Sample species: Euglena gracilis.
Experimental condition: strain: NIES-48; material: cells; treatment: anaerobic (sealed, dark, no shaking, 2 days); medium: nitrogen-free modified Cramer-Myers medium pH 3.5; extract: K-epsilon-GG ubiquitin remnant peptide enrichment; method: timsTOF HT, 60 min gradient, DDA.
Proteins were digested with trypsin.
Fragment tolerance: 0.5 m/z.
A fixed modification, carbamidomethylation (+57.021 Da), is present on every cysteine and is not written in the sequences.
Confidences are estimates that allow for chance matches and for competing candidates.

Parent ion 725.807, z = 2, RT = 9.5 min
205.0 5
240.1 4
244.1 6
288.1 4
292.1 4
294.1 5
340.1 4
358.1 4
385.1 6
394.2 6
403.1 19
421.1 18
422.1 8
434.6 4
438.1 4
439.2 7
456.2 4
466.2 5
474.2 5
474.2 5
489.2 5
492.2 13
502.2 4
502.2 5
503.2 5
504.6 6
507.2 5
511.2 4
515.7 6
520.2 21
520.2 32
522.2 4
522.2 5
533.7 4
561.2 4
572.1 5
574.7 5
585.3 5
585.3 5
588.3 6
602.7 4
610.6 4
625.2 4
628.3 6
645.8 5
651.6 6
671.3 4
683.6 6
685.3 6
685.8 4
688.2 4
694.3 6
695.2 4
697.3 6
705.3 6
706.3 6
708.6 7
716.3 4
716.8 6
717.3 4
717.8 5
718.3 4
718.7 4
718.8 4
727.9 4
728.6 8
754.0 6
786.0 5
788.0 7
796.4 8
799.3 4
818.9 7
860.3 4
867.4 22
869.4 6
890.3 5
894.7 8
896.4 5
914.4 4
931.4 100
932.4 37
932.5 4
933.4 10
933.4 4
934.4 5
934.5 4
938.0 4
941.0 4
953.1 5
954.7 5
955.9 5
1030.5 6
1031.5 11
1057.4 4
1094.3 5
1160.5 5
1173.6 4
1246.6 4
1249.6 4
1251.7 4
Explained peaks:
mz,ion
705.3,y6
931.4,y8 +PE
1030.5,y9 +V
1246.6,y11 +SE
205.0,b2 +GM(+15.99)
292.1,b3 +S
421.1,b4 +E
860.3,b8
403.1,b4-18
492.2,a5
520.2,y4 or b5
932.4,y8+i
Proposed peptide: GM(+15.99)SEVPENAPM(+15.99)EK
Estimated probability: 0.99
Modifications: oxidation on M2 and oxidation on M11
Molecular formula: C58H95N15O24S2
Calculated mass: 1449.6116 Da
Matched intensity: 32%
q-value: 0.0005
Source protein: Heterogeneous nuclear ribonucleoprotein U-like protein 1 (E1BAP5B, A0AA51UD22)
Measured neutral mass: 1449.599 Da